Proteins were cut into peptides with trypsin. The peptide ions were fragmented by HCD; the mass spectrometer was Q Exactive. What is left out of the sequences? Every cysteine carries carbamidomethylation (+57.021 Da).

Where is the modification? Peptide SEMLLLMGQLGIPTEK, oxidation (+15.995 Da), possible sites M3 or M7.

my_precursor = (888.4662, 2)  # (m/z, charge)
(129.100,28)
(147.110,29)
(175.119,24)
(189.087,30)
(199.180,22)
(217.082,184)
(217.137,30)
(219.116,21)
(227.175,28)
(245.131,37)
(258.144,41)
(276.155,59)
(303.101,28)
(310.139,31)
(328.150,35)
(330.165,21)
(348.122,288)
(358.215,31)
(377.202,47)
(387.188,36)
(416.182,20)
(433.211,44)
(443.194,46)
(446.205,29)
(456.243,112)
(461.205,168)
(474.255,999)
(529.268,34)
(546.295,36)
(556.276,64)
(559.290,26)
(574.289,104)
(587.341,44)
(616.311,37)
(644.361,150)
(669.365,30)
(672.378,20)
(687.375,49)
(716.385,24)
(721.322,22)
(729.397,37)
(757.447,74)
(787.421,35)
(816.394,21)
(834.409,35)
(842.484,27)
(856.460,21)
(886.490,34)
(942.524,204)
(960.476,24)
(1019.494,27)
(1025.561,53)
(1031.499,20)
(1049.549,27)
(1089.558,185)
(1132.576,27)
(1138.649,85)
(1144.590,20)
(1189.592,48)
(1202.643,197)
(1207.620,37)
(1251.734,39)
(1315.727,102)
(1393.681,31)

Position of the modification: M7. Written out: SEMLLLM[Oxidation]GQLGIPTEK. It is M7, and not M3, that fits b3 at 348.122, y10 at 1089.558 and y11 at 1202.643.

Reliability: 0.99
Peaks accounted for: 147.110 (y1), 189.087 (a2), 199.180 (LL-CO internal), 217.082 (b2), 217.137 (ML-CO internal), 227.175 (LL internal), 245.131 (ML internal), 258.144 (y2-H2O), 276.155 (y2), 310.139 (PTE-H2O internal), 328.150 (PTE internal), 348.122 (b3), 358.215 (MLL internal), 377.202 (y3), 433.211 (a4), 443.194 (b4-H2O), 446.205 (LM[Oxidation]GQ internal), 456.243 (y4-H2O), 461.205 (b4), 474.255 (y4), 546.295 (a5), 556.276 (b5-H2O), 574.289 (b5), 587.341 (y5), 644.361 (y6), 669.365 (b6-H2O), 687.375 (b6), 757.447 (y7), 816.394 (b7-H2O), 834.409 (b7), 942.524 (y9), 1019.494 (b9), 1025.561 (y10-CH4SO), 1089.558 (y10), 1132.576 (b10), 1138.649 (y11-CH4SO), 1189.592 (b11), 1202.643 (y11), 1251.734 (y12-CH4SO), 1315.727 (y12)